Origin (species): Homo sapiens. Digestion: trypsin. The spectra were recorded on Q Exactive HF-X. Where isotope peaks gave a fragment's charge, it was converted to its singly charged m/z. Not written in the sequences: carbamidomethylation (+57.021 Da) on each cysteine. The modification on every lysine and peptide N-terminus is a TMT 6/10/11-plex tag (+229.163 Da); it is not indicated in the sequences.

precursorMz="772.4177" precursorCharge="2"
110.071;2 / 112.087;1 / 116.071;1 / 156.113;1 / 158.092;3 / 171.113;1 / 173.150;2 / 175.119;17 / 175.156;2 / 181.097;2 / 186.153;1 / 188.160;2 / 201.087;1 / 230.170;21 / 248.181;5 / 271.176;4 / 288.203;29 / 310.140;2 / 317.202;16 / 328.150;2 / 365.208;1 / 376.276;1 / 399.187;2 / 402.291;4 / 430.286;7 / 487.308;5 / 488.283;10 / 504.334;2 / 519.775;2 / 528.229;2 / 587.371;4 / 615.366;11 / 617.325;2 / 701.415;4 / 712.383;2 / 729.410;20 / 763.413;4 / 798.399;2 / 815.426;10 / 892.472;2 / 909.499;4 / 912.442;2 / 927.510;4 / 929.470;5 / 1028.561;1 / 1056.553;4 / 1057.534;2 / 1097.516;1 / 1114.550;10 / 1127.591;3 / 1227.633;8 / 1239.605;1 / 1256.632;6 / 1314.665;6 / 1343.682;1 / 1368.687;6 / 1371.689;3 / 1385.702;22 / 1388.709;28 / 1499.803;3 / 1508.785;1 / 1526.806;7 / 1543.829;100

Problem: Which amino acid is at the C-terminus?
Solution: R = arginine.

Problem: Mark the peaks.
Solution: 1543.83 [parent], 288.20 [y2], 230.17 [cleaved tag], 729.41 [b5], 175.12 [y1], 317.20 [b1], 615.37 [b4], 815.43 [y7], 488.28 [y4], 1114.55 [y10], 1227.63 [y11], 430.29 [b2], 1256.63 [b10], 487.31 [b3], 929.47 [y8], 909.50 [b7-H2O], 402.29 [a2], 1056.55 [b8], 271.18 [y2-NH3], 701.42 [a5], 587.37 [a4], 763.41 [parent-H2O++], 927.51 [b7], 158.09 [y1-NH3], 1127.59 [b9], 1057.53 [y9], 528.23 [internal PTEAE], 912.44 [y8-NH3], 310.14 [internal PTE-H2O], 712.38 [b5-NH3], 617.33 [y5], 798.40 [y7-NH3], 328.15 [internal PTE], 399.19 [internal PTEA], 112.09 [imm R-NH3], 201.09 [internal EA], 1239.61 [b10-NH3], 1028.56 [a8], 171.11 [internal LG], 1097.52 [y10-NH3]

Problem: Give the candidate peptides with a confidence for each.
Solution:
1. SLGQNPTEAELR 99%

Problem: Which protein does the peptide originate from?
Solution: Calmodulin-like protein 3 (CALML3, P27482), residues 39 to 50.

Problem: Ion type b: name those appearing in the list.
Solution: b1, b2, b3, b4, b5, b7, b8, b9 and b10.